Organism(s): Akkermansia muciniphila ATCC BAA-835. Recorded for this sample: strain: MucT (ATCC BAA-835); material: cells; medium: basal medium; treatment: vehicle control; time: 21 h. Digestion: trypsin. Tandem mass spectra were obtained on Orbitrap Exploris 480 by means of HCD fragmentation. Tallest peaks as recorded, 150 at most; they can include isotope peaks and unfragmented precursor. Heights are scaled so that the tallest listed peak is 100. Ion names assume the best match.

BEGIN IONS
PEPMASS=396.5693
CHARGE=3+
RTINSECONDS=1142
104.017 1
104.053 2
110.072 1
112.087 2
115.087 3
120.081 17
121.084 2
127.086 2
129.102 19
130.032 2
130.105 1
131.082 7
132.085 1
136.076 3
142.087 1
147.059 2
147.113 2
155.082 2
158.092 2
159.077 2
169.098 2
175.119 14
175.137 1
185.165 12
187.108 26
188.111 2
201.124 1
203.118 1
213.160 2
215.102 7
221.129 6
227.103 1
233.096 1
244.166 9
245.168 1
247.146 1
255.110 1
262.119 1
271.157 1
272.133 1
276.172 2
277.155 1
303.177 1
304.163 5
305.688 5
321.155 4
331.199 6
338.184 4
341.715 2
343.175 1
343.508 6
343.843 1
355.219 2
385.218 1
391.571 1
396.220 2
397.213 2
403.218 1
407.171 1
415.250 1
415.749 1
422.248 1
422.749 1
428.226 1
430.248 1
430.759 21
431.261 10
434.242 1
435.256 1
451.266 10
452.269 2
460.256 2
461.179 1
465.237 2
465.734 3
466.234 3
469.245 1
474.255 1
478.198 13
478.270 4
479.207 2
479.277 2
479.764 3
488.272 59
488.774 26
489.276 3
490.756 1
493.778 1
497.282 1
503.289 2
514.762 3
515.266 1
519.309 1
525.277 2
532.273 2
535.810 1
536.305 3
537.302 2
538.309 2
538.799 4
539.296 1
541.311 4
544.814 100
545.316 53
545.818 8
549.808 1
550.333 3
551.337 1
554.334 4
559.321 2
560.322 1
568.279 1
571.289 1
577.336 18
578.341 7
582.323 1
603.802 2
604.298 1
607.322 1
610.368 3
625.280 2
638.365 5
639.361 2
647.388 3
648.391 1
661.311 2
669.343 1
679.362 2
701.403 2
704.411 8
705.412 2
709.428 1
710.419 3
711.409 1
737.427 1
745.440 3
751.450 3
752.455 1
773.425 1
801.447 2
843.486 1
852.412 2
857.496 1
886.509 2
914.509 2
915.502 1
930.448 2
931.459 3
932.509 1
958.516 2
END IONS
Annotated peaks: 175.119 (y1 +R) | 338.184 (y2 +Y) | 451.266 (y3 +L) | 550.333 (y4 +V) | 647.388 (y5 +P) | 704.411 (y6 +G) | 430.759 (y7²⁺ +R) | 488.272 (y8²⁺ +D) | 544.814 (y9²⁺ +L) | 213.160 (b2 +VL) | 541.311 (b5 +DRG) | 271.157 (b5²⁺) | 638.365 (b6 +P) | 737.427 (b7 +V) | 158.092 (y1-NH3) | 321.155 (y2-NH3) | 434.242 (y3-NH3) | 843.486 (y7-NH3) | 422.248 (y7-NH3²⁺) | 958.516 (y8-NH3) | 479.764 (y8-NH3²⁺) | 535.810 (y9-H2O²⁺) | 536.305 (y9-NH3²⁺) | 185.165 (a2) | 610.368 (a6) | 127.086 (internal-GP-CO) | 155.082 (internal-GP) | 272.133 (internal-DR) | 277.155 (internal-LY) | 385.218 (internal-LDR) | 112.087 (immonium R-NH3) | 136.076 (immonium Y) | 422.749 (y7-NH3²⁺ M+1) | 431.261 (y7²⁺ M+1) | 452.269 (y3 M+1) | 488.774 (y8²⁺ M+1) | 489.276 (y8²⁺ M+2) | 545.316 (y9²⁺ M+1) | 545.818 (y9²⁺ M+2) | 551.337 (y4 M+1) | 648.391 (y5 M+1) | 705.412 (y6 M+1)
Suggested sequence: VLDRGPVLYR (confidence 0.99)
Mods: none; Chemical formula: C54H90N16O14; Calculated monoisotopic mass: 1186.6822 Da; Precursor mass error: +3.2 ppm; Cleavages seen: 9 of 9; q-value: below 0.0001; From protein: Alginate export domain-containing protein (Amuc_0227, B2UMC1); Location: 38-47; Precursor neutral mass: 1186.686 Da; Order not fixed by the main ion series: none